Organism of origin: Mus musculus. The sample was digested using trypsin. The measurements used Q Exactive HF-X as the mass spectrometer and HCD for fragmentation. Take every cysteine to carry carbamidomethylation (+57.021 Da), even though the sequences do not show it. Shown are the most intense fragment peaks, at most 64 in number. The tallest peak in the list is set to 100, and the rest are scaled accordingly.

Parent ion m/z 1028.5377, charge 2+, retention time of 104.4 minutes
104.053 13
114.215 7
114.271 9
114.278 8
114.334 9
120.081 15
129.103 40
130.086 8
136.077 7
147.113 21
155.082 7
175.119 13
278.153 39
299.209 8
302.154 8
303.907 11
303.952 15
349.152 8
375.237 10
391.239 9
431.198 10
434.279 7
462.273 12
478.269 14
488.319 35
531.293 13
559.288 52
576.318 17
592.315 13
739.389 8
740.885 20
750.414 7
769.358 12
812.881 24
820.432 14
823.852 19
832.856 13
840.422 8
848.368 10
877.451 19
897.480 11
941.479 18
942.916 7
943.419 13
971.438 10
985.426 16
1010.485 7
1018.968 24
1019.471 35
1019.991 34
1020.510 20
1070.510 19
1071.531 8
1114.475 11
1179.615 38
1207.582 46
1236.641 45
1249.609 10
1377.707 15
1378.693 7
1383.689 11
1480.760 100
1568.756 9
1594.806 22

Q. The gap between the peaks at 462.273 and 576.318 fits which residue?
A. They sit 114.045 apart, and that matches asparagine (N) (residue mass 114.043).

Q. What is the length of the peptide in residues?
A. 18 residues.

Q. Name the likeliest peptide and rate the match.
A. KVAYNPFGPGQFFDLSIR
Confidence in the match: very strong

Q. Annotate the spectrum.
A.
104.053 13 n/a
114.215 7 n/a
114.271 9 n/a
114.278 8 n/a
114.334 9 n/a
120.081 15 imm(F)
129.103 40 n/a
130.086 8 n/a
136.077 7 imm(Y)
147.113 21 n/a
155.082 7 GP internal
175.119 13 y1
278.153 39 n/a
299.209 8 b3
302.154 8 n/a
303.907 11 n/a
303.952 15 n/a
349.152 8 AYN internal
375.237 10 y3
391.239 9 n/a
431.198 10 n/a
434.279 7 a4
462.273 12 b4
478.269 14 n/a
488.319 35 y4
531.293 13 n/a
559.288 52 b5-NH3
576.318 17 b5
592.315 13 n/a
739.389 8 n/a
740.885 20 y13(2+)
750.414 7 y6
769.358 12 n/a
812.881 24 n/a
820.432 14 b7
823.852 19 n/a
832.856 13 n/a
840.422 8 n/a
848.368 10 n/a
877.451 19 b8
897.480 11 y7
941.479 18 b17(2+)
942.916 7 n/a
943.419 13 n/a
971.438 10 n/a
985.426 16 n/a
1010.485 7 n/a
1018.968 24 n/a
1019.471 35 n/a
1019.991 34 n/a
1020.510 20 n/a
1070.510 19 n/a
1071.531 8 n/a
1114.475 11 n/a
1179.615 38 y10
1207.582 46 n/a
1236.641 45 y11
1249.609 10 n/a
1377.707 15 n/a
1378.693 7 n/a
1383.689 11 y12
1480.760 100 y13
1568.756 9 b14
1594.806 22 y14